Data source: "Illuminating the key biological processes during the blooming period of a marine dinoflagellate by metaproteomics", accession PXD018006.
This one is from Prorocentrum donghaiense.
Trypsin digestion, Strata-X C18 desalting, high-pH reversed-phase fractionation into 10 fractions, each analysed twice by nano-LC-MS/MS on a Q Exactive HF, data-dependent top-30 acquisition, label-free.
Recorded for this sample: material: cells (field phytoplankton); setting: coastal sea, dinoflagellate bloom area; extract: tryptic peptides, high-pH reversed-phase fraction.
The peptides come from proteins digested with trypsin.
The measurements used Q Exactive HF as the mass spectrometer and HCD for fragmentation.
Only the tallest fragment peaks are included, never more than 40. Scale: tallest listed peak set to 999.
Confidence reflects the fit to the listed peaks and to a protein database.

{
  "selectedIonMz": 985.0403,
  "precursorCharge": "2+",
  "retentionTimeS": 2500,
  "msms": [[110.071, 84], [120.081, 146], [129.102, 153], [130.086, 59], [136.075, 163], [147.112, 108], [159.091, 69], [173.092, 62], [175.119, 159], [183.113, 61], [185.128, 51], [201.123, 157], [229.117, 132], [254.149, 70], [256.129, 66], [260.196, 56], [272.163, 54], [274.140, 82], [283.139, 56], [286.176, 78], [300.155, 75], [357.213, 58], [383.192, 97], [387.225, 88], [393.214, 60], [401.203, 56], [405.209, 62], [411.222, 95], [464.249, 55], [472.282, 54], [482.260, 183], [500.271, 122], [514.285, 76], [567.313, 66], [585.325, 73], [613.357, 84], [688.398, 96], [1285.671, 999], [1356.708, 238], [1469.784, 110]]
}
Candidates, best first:
1) EVVTALAPGQLSDIAVSE(+14.02)R: about even
Fragment matches: 173.09 = internal TA | 175.12 = y1 | 185.13 = internal AL | 201.12 = a2 | 229.12 = b2 | 254.15 = internal VTA-H2O | 272.16 = internal VTA | 283.14 = internal PGQ | 286.18 = internal TAL | 300.16 = internal DIA | 357.21 = internal TALA | 401.20 = internal AVSE(+14.02) | 405.21 = y3 | 411.22 = b4-H2O | 482.26 = b5-H2O | 500.27 = b5 | 613.36 = b6 | 688.40 = y6 | 1285.67 = y12 | 1356.71 = y13 | 1469.78 = y14